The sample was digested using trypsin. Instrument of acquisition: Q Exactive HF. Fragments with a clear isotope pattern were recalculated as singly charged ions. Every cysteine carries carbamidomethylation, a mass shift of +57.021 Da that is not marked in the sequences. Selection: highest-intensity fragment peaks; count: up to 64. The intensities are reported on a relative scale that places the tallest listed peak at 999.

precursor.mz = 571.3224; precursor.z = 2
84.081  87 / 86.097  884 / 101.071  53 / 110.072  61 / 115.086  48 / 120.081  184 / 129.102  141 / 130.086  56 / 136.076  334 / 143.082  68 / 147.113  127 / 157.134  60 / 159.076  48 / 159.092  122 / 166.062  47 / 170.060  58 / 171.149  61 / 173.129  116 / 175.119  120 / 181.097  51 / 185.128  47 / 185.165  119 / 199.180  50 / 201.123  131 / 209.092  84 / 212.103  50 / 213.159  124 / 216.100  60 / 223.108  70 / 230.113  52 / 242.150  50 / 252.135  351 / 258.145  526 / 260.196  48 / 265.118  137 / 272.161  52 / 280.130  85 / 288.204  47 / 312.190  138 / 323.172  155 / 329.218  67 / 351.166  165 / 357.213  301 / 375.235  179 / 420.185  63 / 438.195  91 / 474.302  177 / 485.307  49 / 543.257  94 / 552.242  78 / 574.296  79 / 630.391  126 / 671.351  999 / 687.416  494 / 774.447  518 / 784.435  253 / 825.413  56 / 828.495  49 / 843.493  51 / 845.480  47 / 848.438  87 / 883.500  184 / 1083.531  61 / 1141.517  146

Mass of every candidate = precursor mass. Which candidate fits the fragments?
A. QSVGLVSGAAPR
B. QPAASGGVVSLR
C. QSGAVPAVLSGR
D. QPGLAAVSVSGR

QPAASGGVVSLR, candidate B. Matched b and y ions stand at 2 for A, 8 for B, 2 for C and 1 for D.

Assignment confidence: almost certain, 99%
Peaks accounted for: 86.097 is L/I immonium | 774.447 is y8 | 687.416 is y7 | 375.235 is y3 | 474.302 is y4 | 351.166 is b4-NH3 | 630.391 is y6 | 175.119 is y1 | 438.195 is b5-NH3 | 280.130 is b3-NH3 | 209.092 is b2-NH3 | 552.242 is b7-NH3 | 216.100 is int(ASG) | 101.071 is a1 | 230.113 is int(AAS) | 212.103 is int(AAS-H2O) | 845.480 is y9 | 288.204 is y2